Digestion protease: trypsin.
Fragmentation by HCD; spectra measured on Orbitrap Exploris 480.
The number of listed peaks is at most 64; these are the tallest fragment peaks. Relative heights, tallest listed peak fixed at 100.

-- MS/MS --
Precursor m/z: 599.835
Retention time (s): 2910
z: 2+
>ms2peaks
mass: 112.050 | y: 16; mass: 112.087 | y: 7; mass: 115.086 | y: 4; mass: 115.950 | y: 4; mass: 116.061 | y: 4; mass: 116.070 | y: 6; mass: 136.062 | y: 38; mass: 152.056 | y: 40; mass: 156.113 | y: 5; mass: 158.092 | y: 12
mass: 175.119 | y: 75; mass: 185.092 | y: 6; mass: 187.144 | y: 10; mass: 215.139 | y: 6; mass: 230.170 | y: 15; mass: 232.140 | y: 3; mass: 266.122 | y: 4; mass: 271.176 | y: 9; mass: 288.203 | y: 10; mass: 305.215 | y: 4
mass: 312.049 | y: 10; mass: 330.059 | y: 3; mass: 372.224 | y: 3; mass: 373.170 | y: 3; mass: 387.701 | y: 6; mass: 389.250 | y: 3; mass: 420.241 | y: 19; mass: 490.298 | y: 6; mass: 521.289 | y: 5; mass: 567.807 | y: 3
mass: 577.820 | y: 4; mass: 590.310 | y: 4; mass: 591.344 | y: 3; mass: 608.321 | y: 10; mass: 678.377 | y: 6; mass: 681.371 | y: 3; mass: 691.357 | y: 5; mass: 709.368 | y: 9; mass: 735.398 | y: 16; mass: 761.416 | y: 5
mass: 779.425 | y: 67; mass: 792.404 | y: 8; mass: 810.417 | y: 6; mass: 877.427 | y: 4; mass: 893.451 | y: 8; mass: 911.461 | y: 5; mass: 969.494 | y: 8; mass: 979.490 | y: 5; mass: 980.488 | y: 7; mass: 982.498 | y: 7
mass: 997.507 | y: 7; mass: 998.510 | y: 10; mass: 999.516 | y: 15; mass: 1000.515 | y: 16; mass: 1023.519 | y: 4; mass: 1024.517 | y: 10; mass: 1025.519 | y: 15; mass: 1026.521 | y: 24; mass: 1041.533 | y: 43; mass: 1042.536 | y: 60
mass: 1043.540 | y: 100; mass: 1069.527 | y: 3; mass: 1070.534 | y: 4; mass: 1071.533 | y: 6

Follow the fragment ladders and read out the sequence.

The 2+ precursor at m/z 599.835 corresponds to a neutral mass of 1197.655 Da.

y ladder, read from the C-terminal end, beginning with water plus a proton (19.018):
y1 175.119: +156.101 = R
y2 288.203: +113.084 = L/I
y3 389.250: +101.047 = T
y4 490.298: +101.048 = T
y5 591.344: +101.046 = T
y6 678.377: +87.033 = S
y7 779.425: +101.048 = T
Between the last y ion and the whole peptide (MH+): 419.24 = D with the terminal +304.21

We read the b series from the N-terminus, starting from a proton (1.007):
b1 420.241: +419.234 = D with the terminal +304.21
b2 521.289: +101.048 = T
b3 608.321: +87.032 = S
b4 709.368: +101.047 = T
b5 810.417: +101.049 = T
b6 911.461: +101.044 = T
From the last b ion to the whole peptide (MH+, less water): 269.19 = perhaps L/I + R (order unknown)

Matched to (+304.21)-DTSTTTIR, 1197.653 Da calc. The ladders do not distinguish L from I.

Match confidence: secure
Annotation: 175.119 (y1), 288.203 (y2), 389.250 (y3), 490.298 (y4), 591.344 (y5), 678.377 (y6), 779.425 (y7), 420.241 (b1), 521.289 (b2), 608.321 (b3), 709.368 (b4), 810.417 (b5), 911.461 (b6), 158.092 (y1-NH3), 271.176 (y2-NH3), 372.224 (y3-NH3), 761.416 (y7-H2O), 590.310 (b3-H2O), 691.357 (b4-H2O), 792.404 (b5-H2O), 893.451 (b6-H2O), 681.371 (a4), 112.087 (Imm-R-NH3), 305.215 (whole tag)